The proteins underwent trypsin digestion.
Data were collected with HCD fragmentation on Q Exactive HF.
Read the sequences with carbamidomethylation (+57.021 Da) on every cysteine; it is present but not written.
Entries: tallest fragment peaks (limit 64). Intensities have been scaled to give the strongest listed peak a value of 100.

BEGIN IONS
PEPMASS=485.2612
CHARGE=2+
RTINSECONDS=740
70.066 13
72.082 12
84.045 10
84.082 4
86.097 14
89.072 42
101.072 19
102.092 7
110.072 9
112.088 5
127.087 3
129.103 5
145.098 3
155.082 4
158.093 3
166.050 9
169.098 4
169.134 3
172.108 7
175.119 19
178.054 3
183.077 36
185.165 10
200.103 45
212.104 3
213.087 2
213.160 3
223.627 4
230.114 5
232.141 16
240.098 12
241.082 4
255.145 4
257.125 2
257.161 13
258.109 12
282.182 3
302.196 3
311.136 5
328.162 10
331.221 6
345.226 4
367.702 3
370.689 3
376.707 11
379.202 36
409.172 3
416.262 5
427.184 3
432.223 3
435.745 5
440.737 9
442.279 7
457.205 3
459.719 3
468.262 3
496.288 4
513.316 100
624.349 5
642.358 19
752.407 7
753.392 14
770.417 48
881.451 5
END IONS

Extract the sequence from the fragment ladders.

Precursor (2+) at m/z 485.2612: neutral mass 968.508 Da.

y series, C-terminal residue first, counted from water plus a proton (19.018):
y1 175.119: +156.101 = R
y2 232.141: +57.022 = G
y3 345.226: +113.085 = L/I
y4 416.262: +71.036 = A
y5 513.316: +97.054 = P
y6 642.358: +129.042 = E
y7 770.417: +128.059 = Q
Difference between MH+ and the last y ion: 199.10 = a gap (could be A + Q, in either order)

b ions in order from the N-terminus, measured from a proton (1.007):
b2 200.103: +199.096 = a gap (could be A + Q, in either order)
b3 328.162: +128.059 = Q
b4 457.205: +129.043 = E

So far the sequence reads [199.096 Da]QEPALGR, with masses in place of the unread parts. I and L are not distinguished.

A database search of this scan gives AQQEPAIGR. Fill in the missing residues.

199.096: AQ, 199.096 by calculation
Total: 968.504 Da calculated, 968.508 Da from the precursor.

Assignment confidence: 99%
Fragment ions:
P immonium: 70.066
E-H2O immonium: 84.045
L/I immonium: 86.097
Q immonium: 101.072
R-NH3 immonium: 112.088
y(1)-NH3: 158.093
int(PA): 169.098
a(2): 172.108
y(1): 175.119
b(2)-NH3: 183.077
b(2): 200.103
int(QE-CO): 230.114
y(2): 232.141
int(QE-H2O): 240.098
int(QQ): 257.125
y(5)++: 257.161
int(QE): 258.109
int(PAI): 282.182
b(3)-NH3: 311.136
b(3): 328.162
y(3): 345.226
y(7)-H2O++: 376.707
y(4): 416.262
y(8)-H2O++: 440.737
b(4): 457.205
y(5)-NH3: 496.288
y(5): 513.316
y(6)-H2O: 624.349
y(6): 642.358
y(7)-H2O: 752.407
y(7)-NH3: 753.392
y(7): 770.417
y(8)-NH3: 881.451